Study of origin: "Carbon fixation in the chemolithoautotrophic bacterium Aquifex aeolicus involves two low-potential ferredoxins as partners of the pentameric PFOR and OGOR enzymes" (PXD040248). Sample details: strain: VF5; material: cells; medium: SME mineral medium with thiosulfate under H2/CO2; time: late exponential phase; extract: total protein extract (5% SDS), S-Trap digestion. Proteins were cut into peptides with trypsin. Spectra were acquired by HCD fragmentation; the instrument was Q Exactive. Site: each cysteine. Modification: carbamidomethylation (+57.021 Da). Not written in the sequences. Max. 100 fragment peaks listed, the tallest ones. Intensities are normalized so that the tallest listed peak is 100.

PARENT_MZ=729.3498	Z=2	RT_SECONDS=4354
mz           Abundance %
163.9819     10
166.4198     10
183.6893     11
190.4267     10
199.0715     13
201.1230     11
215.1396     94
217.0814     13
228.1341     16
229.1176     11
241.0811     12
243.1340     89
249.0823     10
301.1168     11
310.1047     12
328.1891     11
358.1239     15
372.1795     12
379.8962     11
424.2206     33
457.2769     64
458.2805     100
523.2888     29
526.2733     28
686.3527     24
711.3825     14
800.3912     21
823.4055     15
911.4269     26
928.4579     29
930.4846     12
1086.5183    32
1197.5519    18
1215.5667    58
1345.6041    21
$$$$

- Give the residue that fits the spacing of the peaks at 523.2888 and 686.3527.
  The spacing of 163.0639 matches tyrosine (Y), whose residue mass is 163.0633.

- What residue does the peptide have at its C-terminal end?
  It is lysine (K).

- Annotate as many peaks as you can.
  [(424.2206, "y3"), (523.2888, "y4"), (686.3527, "y5"), (800.3912, "y6"), (928.4579, "y7"), (1086.5183, "y9"), (1215.5667, "y10"), (243.1340, "b2"), (372.1795, "b3"), (911.4269, "y7-NH3"), (1197.5519, "y10-H2O"), (215.1396, "a2"), (199.0715, "int ES-H2O"), (217.0814, "int ES")]

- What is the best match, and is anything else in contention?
  IEESAQNYVNYK
How sure: 99%
Runners-up: none found

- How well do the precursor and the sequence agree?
  m/z calculated: 729.3490. Resulting error: +1.1 ppm.

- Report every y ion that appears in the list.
  y3, y4, y5, y6, y7, y9 and y10.